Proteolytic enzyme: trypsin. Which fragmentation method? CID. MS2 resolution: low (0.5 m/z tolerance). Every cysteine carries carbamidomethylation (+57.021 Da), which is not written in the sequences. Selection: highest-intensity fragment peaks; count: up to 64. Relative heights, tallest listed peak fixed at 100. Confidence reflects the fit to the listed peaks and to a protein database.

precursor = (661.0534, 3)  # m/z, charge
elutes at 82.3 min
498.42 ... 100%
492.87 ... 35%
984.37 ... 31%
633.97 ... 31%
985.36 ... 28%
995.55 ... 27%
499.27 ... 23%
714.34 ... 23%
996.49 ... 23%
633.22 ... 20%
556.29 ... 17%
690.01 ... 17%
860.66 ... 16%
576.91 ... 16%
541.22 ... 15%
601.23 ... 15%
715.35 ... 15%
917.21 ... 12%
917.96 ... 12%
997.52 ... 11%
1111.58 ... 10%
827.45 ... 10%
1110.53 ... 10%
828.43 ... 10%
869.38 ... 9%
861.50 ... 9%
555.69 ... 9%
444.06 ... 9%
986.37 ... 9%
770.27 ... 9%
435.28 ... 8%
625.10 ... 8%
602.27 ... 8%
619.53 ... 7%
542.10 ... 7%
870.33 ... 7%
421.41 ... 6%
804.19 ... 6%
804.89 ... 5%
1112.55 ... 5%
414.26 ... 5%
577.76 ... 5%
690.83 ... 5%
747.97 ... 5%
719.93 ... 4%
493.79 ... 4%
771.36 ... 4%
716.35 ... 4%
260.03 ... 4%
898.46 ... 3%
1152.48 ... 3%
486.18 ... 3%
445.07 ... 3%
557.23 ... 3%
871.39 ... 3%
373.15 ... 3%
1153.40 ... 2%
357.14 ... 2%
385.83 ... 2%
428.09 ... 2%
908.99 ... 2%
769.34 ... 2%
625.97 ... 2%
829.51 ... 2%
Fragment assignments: 601.23 y4, 714.34 y5 +L, 827.45 y6 +I, 898.46 y7 +A, 997.52 y8 +V, 1110.53 y9 +L, 555.69 y9(2+), 414.26 b4, 492.87 b10(2+), 633.97 b13(2+) +VAI, 917.96 y17-H2O(2+), 602.27 y4 M+1
Possible sequences:
- KTALLGTSVLVAILKFCF: probable
Modifications: only the fixed ones | Molecular formula: C94H157N21O23S | Precursor mass error: -5.0 ppm | Explained intensity: 24% | Precursor neutral mass: 1980.138 Da